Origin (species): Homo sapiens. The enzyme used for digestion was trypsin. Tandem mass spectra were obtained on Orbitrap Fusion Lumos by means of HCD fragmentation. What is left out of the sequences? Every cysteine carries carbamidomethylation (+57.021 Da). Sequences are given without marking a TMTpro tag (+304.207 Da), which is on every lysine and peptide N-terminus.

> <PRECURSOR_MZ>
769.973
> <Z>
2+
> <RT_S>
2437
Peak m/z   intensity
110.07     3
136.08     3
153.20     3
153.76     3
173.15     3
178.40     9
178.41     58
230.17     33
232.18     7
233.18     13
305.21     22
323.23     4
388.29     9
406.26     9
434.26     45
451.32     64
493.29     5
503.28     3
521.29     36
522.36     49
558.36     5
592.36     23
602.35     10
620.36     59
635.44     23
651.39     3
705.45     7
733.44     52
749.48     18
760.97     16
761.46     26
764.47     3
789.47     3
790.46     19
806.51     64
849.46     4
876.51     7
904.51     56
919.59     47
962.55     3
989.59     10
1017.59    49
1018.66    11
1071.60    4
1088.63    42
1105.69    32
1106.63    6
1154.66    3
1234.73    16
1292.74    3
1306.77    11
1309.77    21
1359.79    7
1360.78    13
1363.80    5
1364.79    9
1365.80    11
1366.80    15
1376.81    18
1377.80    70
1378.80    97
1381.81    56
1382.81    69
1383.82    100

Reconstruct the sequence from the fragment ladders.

Taking the precursor at m/z 769.973 with its charge of 2+, we get a neutral mass of 1537.931 Da.

We read the y series from the C-terminus, starting from water plus a proton (19.018):
y1 451.32: +432.30 = K(+304.21)
y2 522.36: +71.04 = A
y3 635.44: +113.08 = L/I
y4 749.48: +114.04 = N
y5 806.51: +57.03 = G
y6 919.59: +113.08 = L/I
y7 1018.66: +99.07 = V
y8 1105.69: +87.03 = S
From the end of the y ladder to the whole peptide (MH+): 433.25 = E with the terminal +304.21

b series, N-terminal residue first, counted from a proton (1.007):
b1 434.26: +433.25 = E with the terminal +304.21
b2 521.29: +87.03 = S
b3 620.36: +99.07 = V
b4 733.44: +113.08 = L/I
b5 790.46: +57.02 = G
b6 904.51: +114.05 = N
b7 1017.59: +113.08 = L/I
b8 1088.63: +71.04 = A
Last b ion to whole peptide (MH+, less water): 432.30 = K(+304.21)

Result: ESVLGNLAK, 1537.932 Da (calculated). Telling L from I takes more than these masses.

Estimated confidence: 0.99
Identified fragments: 451.32 -> y1; 522.36 -> y2; 635.44 -> y3; 749.48 -> y4; 806.51 -> y5; 919.59 -> y6; 1018.66 -> y7; 1105.69 -> y8; 434.26 -> b1; 521.29 -> b2; 620.36 -> b3; 733.44 -> b4; 790.46 -> b5; 904.51 -> b6; 1017.59 -> b7; 1088.63 -> b8; 789.47 -> y5-NH3; 503.28 -> b2-H2O; 602.35 -> b3-H2O; 1071.60 -> b8-NH3; 406.26 -> a1; 493.29 -> a2; 592.36 -> a3; 705.45 -> a4; 876.51 -> a6; 989.59 -> a7; 760.97 -> precursor-H2O++; 761.46 -> precursor-NH3++; 305.21 -> tag ion